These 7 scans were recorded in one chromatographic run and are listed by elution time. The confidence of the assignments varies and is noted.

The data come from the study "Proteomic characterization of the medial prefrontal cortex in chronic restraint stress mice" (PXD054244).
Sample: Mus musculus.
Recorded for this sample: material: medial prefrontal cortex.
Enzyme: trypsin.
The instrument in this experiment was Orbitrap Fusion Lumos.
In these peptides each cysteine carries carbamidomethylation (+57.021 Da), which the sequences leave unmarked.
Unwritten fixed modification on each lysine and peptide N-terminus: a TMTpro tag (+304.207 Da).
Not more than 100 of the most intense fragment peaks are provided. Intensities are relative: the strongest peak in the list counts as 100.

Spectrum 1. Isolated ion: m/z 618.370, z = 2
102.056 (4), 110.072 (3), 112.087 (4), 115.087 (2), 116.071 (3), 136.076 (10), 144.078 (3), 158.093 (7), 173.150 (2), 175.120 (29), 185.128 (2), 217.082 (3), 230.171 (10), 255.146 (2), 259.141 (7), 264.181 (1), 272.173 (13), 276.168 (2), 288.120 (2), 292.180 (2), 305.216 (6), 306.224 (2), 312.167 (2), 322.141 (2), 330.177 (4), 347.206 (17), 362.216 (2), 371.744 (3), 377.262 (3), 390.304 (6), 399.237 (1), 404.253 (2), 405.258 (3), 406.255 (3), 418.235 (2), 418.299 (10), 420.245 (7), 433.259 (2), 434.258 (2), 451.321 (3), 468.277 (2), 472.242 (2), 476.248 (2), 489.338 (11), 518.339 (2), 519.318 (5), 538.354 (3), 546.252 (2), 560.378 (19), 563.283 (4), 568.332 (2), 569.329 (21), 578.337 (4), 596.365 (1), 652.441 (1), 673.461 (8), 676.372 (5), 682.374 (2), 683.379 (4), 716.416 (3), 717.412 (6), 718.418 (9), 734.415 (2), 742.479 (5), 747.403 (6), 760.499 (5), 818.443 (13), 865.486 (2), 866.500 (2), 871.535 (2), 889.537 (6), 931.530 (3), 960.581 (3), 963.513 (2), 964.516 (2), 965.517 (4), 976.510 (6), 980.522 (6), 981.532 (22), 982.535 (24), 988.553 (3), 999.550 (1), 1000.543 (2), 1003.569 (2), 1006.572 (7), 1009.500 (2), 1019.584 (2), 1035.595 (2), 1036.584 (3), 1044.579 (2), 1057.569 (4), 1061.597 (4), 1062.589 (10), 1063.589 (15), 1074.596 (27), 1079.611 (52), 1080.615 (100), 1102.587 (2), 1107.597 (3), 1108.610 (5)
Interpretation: LAAISEATR
Assignment confidence: high
Modified residues: only the fixed ones | Molecular formula: C47[13C]7H95N13[15N]2O17 | Calculated mass: 1234.7206 Da | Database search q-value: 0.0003
Fragment matches: 102.056 [imm. E], 112.087 [imm. R-NH3], 158.093 [y1-NH3], 175.120 [y1], 259.141 [y2-NH3], 276.168 [y2], 288.120 [int. SEA], 305.216 [tag ion], 330.177 [y3-NH3], 347.206 [y3], 390.304 [a1], 418.299 [b1], 476.248 [y4], 489.338 [b2], 546.252 [y5-NH3], 560.378 [b3], 563.283 [y5], 673.461 [b4], 676.372 [y6], 742.479 [b5-H2O], 747.403 [y7], 760.499 [b5], 818.443 [y8], 871.535 [b6-H2O], 889.537 [b6], 960.581 [b7]

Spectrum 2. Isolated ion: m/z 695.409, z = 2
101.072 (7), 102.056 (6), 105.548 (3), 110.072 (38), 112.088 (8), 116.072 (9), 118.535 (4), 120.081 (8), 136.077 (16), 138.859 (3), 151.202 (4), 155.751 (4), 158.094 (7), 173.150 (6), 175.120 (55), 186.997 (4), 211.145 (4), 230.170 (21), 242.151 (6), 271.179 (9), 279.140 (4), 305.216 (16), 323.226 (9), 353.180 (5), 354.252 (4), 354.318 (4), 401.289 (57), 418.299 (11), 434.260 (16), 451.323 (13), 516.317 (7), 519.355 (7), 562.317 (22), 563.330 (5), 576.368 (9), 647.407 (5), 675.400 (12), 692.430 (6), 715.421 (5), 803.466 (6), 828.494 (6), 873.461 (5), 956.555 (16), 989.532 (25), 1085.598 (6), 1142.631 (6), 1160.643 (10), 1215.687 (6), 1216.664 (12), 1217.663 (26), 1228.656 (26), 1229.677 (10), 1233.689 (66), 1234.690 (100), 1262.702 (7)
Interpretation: EQLQADLLR
Assignment confidence: high
Modified residues: only the fixed ones | Molecular formula: C54[13C]7H105N15[15N]2O19 | Calculated mass: 1388.7948 Da | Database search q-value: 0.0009
Fragment matches: 101.072 [imm. Q], 102.056 [imm. E], 112.088 [imm. R-NH3], 158.094 [y1-NH3], 175.120 [y1], 271.179 [y2-NH3], 305.216 [tag ion], 401.289 [y3], 434.260 [b1], 516.317 [y4], 562.317 [b2], 647.407 [a3], 675.400 [b3], 715.421 [y6], 803.466 [b4], 828.494 [y7], 956.555 [y8], 989.532 [b6], 1085.598 [b7-NH3], 1215.687 [b8]

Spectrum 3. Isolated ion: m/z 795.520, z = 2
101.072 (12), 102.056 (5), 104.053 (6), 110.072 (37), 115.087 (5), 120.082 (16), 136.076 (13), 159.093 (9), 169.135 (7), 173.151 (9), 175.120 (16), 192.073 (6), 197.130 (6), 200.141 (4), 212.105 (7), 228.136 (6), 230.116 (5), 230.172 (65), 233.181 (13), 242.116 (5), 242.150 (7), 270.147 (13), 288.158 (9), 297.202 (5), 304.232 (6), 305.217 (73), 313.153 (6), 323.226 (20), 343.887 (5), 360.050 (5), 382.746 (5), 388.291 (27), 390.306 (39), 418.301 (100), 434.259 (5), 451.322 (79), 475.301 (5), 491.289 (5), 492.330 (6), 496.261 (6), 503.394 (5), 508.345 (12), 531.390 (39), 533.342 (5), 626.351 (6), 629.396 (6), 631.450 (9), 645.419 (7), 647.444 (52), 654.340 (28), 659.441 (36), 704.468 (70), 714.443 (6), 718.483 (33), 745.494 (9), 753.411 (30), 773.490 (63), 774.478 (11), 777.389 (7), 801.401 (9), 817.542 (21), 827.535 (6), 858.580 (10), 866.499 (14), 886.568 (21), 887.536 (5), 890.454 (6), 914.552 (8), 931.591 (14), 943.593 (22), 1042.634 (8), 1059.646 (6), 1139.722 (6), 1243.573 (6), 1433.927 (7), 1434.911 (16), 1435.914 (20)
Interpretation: LIQNLGPVK
Assignment confidence: high
Modified residues: only the fixed ones | Molecular formula: C61[13C]14H130N14[15N]4O18 | Calculated mass: 1589.0162 Da | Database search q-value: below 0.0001
Fragment matches: 101.072 [imm. Q], 169.135 [int. PV-CO], 197.130 [int. PV], 200.141 [int. NL-CO], 228.136 [int. NL], 242.150 [int. IQ], 305.217 [tag ion], 390.306 [a1], 418.301 [b1], 451.322 [y1], 503.394 [a2], 531.390 [b2], 631.450 [a3], 647.444 [y3], 659.441 [b3], 704.468 [y4], 745.494 [a4], 773.490 [b4], 817.542 [y5], 858.580 [a5], 886.568 [b5], 914.552 [y6-NH3], 931.591 [y6], 943.593 [b6], 1042.634 [y7-NH3], 1059.646 [y7], 1139.722 [b8]

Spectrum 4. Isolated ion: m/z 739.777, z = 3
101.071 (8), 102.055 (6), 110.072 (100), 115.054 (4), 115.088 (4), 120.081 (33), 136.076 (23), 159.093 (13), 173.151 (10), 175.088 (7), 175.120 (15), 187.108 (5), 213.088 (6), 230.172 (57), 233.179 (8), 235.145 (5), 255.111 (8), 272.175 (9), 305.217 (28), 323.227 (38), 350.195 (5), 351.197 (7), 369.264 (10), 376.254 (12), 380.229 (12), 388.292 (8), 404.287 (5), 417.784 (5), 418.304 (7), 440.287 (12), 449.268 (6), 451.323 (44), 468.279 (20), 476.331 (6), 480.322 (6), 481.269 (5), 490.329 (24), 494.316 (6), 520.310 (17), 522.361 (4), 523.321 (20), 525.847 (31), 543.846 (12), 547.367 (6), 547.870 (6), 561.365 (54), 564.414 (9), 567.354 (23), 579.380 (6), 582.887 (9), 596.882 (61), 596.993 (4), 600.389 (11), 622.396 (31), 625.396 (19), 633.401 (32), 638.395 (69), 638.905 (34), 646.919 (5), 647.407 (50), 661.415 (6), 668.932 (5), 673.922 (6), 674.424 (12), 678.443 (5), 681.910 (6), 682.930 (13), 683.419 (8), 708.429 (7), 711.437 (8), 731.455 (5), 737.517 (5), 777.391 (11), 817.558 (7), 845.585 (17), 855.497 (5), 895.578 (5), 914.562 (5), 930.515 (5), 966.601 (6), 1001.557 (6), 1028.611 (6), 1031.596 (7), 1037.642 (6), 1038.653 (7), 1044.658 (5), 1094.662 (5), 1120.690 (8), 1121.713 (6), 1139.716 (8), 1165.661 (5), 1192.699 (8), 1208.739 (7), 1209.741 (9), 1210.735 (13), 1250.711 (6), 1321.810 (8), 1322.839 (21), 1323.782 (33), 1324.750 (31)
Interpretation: KYSVLYFEQK
Assignment confidence: fairly high
Modified residues: only the fixed ones | Molecular formula: C87[13C]21H168N16[15N]6O26 | Calculated mass: 2216.3027 Da | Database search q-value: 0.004
Fragment matches: 101.071 [imm. Q], 102.055 [imm. E], 120.081 [imm. F], 136.076 [imm. Y], 305.217 [tag ion], 369.264 [b1²⁺], 451.323 [y1], 494.316 [b3²⁺], 543.846 [b4²⁺], 579.380 [y2], 600.389 [b5²⁺], 681.910 [b6²⁺], 708.429 [y3], 737.517 [b1], 855.497 [y4]

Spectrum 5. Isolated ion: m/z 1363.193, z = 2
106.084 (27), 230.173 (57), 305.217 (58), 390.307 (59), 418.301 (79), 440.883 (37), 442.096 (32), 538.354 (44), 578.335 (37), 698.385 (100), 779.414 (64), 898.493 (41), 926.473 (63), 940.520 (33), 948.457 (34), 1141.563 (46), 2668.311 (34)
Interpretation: LCGSGFQSIVSGCQEICSK
Assignment confidence: fairly high
Modified residues: only the fixed ones | Molecular formula: C102[13C]14H191N27[15N]4O37S3 | Calculated mass: 2724.3530 Da | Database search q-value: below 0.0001
Fragment matches: 305.217 [tag ion], 390.307 [a1], 418.301 [b1], 538.354 [y2], 578.335 [b2], 698.385 [y3], 779.414 [b5], 926.473 [b6], 940.520 [y5], 1141.563 [b8]

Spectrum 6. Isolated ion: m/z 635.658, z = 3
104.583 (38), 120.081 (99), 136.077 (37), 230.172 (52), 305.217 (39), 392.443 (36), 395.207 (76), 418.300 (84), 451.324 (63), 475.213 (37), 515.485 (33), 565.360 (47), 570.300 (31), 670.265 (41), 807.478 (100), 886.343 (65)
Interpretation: LFGQGLVSECDYGR
Assignment confidence: fairly high
Modified residues: only the fixed ones | Molecular formula: C77[13C]7H130N20[15N]2O26S | Calculated mass: 1903.9423 Da | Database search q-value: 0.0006
Fragment matches: 120.081 [imm. F], 136.077 [imm. Y], 305.217 [tag ion], 395.207 [y3], 418.300 [b1], 670.265 [y5], 807.478 [b5], 886.343 [y7]

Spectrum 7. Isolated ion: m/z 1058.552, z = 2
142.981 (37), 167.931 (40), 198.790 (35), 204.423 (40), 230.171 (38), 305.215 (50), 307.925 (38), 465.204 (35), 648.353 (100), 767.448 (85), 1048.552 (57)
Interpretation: VEDLSAEWDAMGGK
Assignment confidence: low
Fragment matches: 305.215 [tag ion], 648.353 [b3], 767.448 [y5], 1048.552 [b7]